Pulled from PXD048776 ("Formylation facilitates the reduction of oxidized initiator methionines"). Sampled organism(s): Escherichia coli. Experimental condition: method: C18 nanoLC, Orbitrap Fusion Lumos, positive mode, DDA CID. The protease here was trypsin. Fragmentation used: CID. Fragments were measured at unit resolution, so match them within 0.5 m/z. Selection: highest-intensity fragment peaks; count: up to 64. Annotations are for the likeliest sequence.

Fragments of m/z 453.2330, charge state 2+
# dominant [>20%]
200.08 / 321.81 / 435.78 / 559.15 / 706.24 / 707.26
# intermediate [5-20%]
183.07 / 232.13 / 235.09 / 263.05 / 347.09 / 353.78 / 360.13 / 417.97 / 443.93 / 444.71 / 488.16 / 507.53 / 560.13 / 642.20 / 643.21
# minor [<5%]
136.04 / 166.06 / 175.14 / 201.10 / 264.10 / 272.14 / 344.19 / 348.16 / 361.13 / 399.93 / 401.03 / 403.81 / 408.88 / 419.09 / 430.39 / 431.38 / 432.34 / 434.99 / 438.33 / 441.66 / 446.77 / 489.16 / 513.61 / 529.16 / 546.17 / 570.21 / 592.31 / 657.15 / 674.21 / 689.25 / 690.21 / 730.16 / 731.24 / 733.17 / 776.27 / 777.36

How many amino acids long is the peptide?
The peptide has 8 residues.

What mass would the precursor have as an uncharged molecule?
904.451 Da, i.e. (m/z − 1.00728) × 2.

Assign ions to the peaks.
y2+ +GR at 232.13; y3+ +Q at 360.13; y4+ +Q at 488.16; y5+ +A at 559.15; y6+ +F at 706.24; y6++ at 353.78; b2+ +AQ at 200.08; b3+ +F at 347.09; b5+ +AQ at 546.17; b6+ +Q at 674.21; y6-NH3+ at 689.25; b2-NH3+ at 183.07; b4+ or y7++ at 417.97; prec-H2O++ at 443.93; y3+ 13C at 361.13; y4+ 13C at 489.16; y5+ 13C at 560.13; y6-NH3+ 13C at 690.21; y6+ 13C at 707.26

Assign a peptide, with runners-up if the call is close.
AQFAQQGR
Certainty: very high, 99%

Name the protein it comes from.
D-serine dehydratase (dsdA, P00926), residues 257 to 264.